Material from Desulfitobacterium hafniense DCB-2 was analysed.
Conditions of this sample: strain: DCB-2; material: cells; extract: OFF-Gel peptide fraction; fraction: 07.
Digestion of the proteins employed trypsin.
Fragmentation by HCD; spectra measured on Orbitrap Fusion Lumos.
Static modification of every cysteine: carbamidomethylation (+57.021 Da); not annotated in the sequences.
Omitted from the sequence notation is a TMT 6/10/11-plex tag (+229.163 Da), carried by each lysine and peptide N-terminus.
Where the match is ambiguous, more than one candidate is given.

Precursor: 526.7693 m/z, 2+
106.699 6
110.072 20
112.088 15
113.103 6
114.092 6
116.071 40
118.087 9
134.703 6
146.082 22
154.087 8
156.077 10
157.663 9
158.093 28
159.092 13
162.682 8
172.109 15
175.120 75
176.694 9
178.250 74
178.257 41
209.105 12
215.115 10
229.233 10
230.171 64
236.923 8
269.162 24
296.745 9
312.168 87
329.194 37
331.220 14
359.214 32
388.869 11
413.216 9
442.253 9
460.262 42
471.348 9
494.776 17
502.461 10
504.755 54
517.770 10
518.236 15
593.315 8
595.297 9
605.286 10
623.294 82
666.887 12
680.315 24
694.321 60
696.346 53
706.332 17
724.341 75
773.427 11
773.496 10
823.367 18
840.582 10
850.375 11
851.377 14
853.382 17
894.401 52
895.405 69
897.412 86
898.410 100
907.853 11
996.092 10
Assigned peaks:
  175.120 y1 +R
  329.194 y3 +PG
  694.321 y6 +TM[Dioxidation]T
  359.214 b1 +E
  460.262 b2 +T
  623.294 b3 +M[Dioxidation]
  724.341 b4 +T
  158.093 y1-NH3
  215.115 y2-NH3
  312.168 y3-NH3
  413.216 y4-NH3
  442.253 b2-H2O
  605.286 b3-H2O
  706.332 b4-H2O
  331.220 a1
  595.297 a3
  696.346 a4
  112.088 imm R-NH3
  230.171 tag ion
Top candidate: ETM[Dioxidation]TPGR
Confidence: good, 90%
Modifications: dioxidation on M3 | Monoisotopic mass: 1051.5171 Da | Explained intensity: 43% | Cleavages seen: 5 of 6 | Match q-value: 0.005 | Precursor neutral mass: 1051.524 Da